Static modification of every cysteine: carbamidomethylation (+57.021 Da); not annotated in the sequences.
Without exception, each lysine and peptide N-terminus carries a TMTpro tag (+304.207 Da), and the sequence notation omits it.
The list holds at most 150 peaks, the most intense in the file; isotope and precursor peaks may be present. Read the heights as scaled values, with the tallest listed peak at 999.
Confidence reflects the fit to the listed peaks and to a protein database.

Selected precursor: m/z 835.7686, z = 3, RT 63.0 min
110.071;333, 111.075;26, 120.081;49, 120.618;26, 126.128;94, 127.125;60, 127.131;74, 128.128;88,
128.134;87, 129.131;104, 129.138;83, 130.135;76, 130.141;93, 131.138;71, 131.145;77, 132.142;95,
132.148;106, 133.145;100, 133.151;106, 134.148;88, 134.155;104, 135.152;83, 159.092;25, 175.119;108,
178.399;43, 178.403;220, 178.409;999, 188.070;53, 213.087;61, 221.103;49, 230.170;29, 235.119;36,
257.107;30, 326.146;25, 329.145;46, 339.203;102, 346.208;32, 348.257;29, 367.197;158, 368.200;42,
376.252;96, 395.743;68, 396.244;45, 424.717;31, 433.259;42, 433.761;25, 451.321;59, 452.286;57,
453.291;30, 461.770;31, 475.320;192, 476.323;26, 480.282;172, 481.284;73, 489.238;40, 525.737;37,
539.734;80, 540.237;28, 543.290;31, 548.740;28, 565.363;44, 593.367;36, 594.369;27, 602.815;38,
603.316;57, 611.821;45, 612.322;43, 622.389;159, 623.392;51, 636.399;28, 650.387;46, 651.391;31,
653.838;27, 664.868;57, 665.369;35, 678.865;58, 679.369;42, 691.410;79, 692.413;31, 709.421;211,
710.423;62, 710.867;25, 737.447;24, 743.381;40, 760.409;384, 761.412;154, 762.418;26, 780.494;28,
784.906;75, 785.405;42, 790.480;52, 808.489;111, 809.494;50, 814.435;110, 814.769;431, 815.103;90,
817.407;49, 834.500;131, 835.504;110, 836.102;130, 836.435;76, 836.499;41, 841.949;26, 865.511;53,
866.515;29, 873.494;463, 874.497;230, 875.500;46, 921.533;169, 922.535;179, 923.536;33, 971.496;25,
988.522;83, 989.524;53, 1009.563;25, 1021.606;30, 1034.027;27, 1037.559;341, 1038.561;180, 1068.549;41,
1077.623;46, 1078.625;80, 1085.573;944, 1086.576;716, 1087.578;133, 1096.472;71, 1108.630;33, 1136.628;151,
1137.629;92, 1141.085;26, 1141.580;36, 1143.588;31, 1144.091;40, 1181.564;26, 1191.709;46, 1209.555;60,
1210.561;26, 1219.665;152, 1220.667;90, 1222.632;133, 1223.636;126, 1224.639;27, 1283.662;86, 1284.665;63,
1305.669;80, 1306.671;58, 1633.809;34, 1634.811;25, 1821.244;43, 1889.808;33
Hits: {"AVFSVGGDVM(+15.99)HPDIPNNFLR": "99%"}
Modified residues: oxidation on M10; Molecular formula: C106[13C]7H174N28[15N]2O32S; Theoretical neutral mass: 2504.2807 Da; Error: +1.3 ppm; Bonds covered: 15 of 19; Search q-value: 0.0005; Protein: AP-4 complex subunit epsilon-1 (AP4E1, Q9UPM8); Residues: 453-472; Taxon: Homo sapiens; Precursor neutral mass: 2504.284 Da; Order taken from the database: P15-L19
Peaks accounted for:
imm. H: 110.071
imm. H isotope: 111.075
imm. F: 120.081
reporter: 126.128
reporter: 127.125
reporter: 127.131
reporter: 128.128
reporter: 128.134
reporter: 129.131
reporter: 129.138
reporter: 130.135
reporter: 130.141
reporter: 131.138
reporter: 131.145
reporter: 132.142
reporter: 132.148
reporter: 133.145
reporter: 133.151
reporter: 134.148
reporter: 134.155
reporter: 135.152
y1: 175.119
int. PD: 213.087
int. HP: 235.119
int. PNN: 326.146
int. VGGD: 329.145
a1: 348.257
b1: 376.252
b2: 475.320
b2 isotope: 476.323
y9^2+: 543.290
y10-H2O^2+: 602.815
y10^2+: 611.821
y10^2+ isotope: 612.322
b3: 622.389
b3 isotope: 623.392
b4-H2O: 691.410
b4-H2O isotope: 692.413
b4: 709.421
b4 isotope: 710.423
b11^2+: 710.867
y6-NH3: 743.381
y6: 760.409
y6 isotope: 761.412
y6 2nd isotope: 762.418
a5: 780.494
b5-H2O: 790.480
b5: 808.489
b5 isotope: 809.494
parent-CH4SO^3+: 814.435
b6: 865.511
b6 isotope: 866.515
y7: 873.494
y7 isotope: 874.497
y7 2nd isotope: 875.500
b7: 922.535
b7 isotope: 923.536
y8-NH3: 971.496
y8: 988.522
y8 isotope: 989.524
a8: 1009.563
b8: 1037.559
b8 isotope: 1038.561
y9-NH3: 1068.549
y9: 1085.573
y9 isotope: 1086.576
y9 2nd isotope: 1087.578
a9: 1108.630
b9: 1136.628
b9 isotope: 1137.629
b10-CH4SO: 1219.665
b10-CH4SO isotope: 1220.667
y10: 1222.632
y10 isotope: 1223.636
y10 2nd isotope: 1224.639
b10: 1283.662
b10 isotope: 1284.665
y11-CH4SO: 1305.669
y11-CH4SO isotope: 1306.671
y15-CH4SO: 1633.809
y15-CH4SO isotope: 1634.811

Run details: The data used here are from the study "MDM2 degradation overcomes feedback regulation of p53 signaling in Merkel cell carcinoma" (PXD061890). Organism(s): Homo sapiens. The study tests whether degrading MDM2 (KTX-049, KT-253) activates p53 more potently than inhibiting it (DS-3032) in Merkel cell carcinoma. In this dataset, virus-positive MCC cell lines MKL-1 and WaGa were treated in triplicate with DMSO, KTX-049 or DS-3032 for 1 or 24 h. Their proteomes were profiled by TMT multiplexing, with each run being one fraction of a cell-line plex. The protease used was trypsin. Recorded with HCD fragmentation (instrument: Orbitrap Fusion Lumos).